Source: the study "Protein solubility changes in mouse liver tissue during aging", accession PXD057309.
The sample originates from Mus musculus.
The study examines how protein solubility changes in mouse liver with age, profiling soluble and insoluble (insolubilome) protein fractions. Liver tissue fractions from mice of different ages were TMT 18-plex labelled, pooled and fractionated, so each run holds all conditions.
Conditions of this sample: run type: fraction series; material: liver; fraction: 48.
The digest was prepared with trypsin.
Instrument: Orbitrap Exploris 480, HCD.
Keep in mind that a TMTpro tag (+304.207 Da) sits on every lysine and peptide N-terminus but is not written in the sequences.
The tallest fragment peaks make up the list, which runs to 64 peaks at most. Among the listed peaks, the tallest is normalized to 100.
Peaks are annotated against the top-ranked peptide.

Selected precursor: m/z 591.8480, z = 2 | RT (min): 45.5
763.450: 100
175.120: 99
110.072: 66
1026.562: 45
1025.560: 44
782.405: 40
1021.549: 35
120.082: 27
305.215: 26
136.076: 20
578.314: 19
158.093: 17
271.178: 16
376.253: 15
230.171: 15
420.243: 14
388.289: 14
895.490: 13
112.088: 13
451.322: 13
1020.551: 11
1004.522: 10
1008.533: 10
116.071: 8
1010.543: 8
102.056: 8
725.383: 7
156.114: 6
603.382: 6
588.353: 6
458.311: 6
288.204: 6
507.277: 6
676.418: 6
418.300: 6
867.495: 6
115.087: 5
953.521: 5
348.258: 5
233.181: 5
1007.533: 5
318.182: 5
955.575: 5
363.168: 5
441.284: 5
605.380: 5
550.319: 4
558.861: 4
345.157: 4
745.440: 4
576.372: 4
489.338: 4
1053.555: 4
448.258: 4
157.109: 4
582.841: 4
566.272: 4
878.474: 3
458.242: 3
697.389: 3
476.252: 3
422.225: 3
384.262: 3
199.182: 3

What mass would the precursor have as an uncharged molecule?
Multiplying (m/z − 1.00728) by 2 gives a neutral mass of 1181.681 Da.

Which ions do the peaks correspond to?
175.120 -> y1 | 288.204 -> y2 | 458.311 -> y4 | 605.380 -> y5 | 676.418 -> y6 | 763.450 -> y7 | 420.243 -> b1 | 507.277 -> b2 | 578.314 -> b3 | 725.383 -> b4 | 782.405 -> b5 | 895.490 -> b6 | 157.109 -> y1-H2O | 158.093 -> y1-NH3 | 271.178 -> y2-NH3 | 384.262 -> y3-NH3 | 441.284 -> y4-NH3 | 588.353 -> y5-NH3 | 745.440 -> y7-H2O | 550.319 -> a3 | 697.389 -> a4 | 867.495 -> a6 | 582.841 -> prec-H2O^2 | 318.182 -> internal FGL | 363.168 -> internal SAFG | 112.088 -> imm(R-NH3) | 120.082 -> imm(F) | 305.215 -> whole tag

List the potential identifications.
DSAFGLLR
Confidence: almost certain
Runners-up: -

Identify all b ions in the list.
b1, b2, b3, b4, b5 and b6.

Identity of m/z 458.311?
m/z 458.311, ion y4, the last 4 residues (GLLR), charge 1+.

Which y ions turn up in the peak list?
y1, y2, y4, y5, y6 and y7.

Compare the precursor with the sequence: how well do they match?
The mass error is +7.2 ppm, as the calculated m/z is 591.8437.